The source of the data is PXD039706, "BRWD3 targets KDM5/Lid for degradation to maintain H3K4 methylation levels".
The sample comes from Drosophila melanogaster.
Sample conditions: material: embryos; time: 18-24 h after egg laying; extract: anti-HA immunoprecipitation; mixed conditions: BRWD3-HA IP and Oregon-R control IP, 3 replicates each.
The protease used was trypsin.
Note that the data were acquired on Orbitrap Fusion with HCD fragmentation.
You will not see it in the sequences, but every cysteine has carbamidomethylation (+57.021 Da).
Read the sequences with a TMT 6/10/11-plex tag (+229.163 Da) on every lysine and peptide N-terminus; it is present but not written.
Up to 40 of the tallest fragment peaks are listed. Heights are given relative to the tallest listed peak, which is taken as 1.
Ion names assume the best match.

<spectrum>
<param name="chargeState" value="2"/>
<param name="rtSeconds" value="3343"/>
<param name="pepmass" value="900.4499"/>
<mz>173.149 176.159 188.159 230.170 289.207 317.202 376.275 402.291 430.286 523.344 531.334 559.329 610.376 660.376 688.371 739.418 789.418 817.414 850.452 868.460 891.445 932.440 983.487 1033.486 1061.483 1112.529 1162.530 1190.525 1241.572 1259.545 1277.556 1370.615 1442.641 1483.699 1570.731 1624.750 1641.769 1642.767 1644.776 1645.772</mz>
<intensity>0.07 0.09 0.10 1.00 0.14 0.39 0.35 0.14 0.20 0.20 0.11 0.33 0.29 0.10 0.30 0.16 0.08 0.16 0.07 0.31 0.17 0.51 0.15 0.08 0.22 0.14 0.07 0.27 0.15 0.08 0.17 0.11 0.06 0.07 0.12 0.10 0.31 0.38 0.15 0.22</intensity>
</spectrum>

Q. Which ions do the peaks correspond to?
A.
ion	m/z
y1 +K	376.275
y2 +F	523.344
y3 +S	610.376
y4 +E	739.418
y5 +E	868.460
y6 +D	983.487
y7 +E	1112.529
y8 +E	1241.572
y9 +E	1370.615
y10 +L	1483.699
b1 +S	317.202
b2 +L	430.286
b3 +E	559.329
b4 +E	688.371
b5 +E	817.414
b6 +D	932.440
b7 +E	1061.483
b8 +E	1190.525
b9 +S	1277.556
y5-H2O	850.452
b9-H2O	1259.545
a1	289.207
a2	402.291
a3	531.334
a4	660.376
a5	789.418
a7	1033.486
a8	1162.530
p-H2O(2+)	891.445
tag ion	230.170

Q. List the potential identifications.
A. SLEEEDEESFK
Certainty: firm, 99%
Competing matches: nothing close